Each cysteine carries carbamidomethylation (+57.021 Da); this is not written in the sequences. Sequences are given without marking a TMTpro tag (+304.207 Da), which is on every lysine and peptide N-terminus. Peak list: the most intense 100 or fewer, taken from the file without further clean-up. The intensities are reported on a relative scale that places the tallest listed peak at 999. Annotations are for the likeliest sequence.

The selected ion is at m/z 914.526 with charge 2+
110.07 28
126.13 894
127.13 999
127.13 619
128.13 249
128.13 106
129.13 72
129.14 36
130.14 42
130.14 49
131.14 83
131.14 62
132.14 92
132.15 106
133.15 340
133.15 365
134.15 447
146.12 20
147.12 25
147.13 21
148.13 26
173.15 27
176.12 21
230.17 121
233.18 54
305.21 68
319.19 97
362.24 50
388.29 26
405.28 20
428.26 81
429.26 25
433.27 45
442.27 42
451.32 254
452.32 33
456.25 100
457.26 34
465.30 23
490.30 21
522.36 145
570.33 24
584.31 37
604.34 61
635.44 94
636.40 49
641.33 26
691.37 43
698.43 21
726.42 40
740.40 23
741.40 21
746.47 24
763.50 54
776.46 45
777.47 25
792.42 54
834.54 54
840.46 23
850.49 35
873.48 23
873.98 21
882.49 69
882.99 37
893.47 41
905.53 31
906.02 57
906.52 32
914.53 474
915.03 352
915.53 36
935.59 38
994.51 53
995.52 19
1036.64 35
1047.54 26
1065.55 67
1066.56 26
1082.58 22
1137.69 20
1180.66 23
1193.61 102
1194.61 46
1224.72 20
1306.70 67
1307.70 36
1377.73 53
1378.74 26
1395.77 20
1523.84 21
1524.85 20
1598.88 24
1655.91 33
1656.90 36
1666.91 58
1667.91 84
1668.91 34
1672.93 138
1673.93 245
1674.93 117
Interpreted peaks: 451.32: y1 +K, 522.36: y2 +A, 635.44: y3 +L, 763.50: y4 +Q, 834.54: y5 +A, 935.59: y6 +T, 1036.64: y7 +T, 1137.69: y8 +T, 1224.72: y9 +S, 1395.77: y11 +GN, 362.24: b1 +G, 433.27: b2 +A, 490.30: b3 +G, 604.34: b4 +N, 691.37: b5 +S, 792.42: b6 +T, 893.47: b7 +T, 994.51: b8 +T, 1065.55: b9 +A, 1193.61: b10 +Q, 1306.70: b11 +L, 1377.73: b12 +A, 746.47: y4-NH3, 1047.54: b9-H2O, 405.28: a2, 905.53: precursor-H2O^2, 906.02: precursor-NH3^2, 914.53: precursor^2, 305.21: intact tag, 126.13: tag reporter, 127.13: tag reporter, 127.13: tag reporter, 128.13: tag reporter, 128.13: tag reporter, 129.13: tag reporter, 129.14: tag reporter, 130.14: tag reporter, 130.14: tag reporter, 131.14: tag reporter, 131.14: tag reporter, 132.14: tag reporter, 132.15: tag reporter, 133.15: tag reporter, 133.15: tag reporter, 134.15: tag reporter, 452.32: y1+i, 906.52: precursor-NH3^2+i, 915.03: precursor^2+i, 915.53: precursor^2+2i, 995.52: b8+i, 1066.56: b9+i, 1194.61: b10+i, 1307.70: b11+i, 1378.74: b12+i
Shortlist:
* GAGNSTTTAQLAK 99%
Explained intensity: 77% | Bonds covered: 12 of 12 | Protein match: Glycerophosphocholine phosphodiesterase GPCPD1 (GPCPD1, Q9NPB8) | Order not fixed by the main ion series: none

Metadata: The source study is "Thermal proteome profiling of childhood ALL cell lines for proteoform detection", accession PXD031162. The biological source of the sample is Homo sapiens. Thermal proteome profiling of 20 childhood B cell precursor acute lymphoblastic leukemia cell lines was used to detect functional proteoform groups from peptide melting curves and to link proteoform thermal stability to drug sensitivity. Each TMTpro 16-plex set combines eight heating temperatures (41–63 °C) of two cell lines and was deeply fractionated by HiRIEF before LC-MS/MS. Conditions of this sample: material: cells; health: childhood B cell precursor acute lymphoblastic leukemia; extract: soluble protein after heat treatment; fraction: 57. Protease for the digest: trypsin. The instrument in this experiment was Q Exactive HF; ions were fragmented by HCD.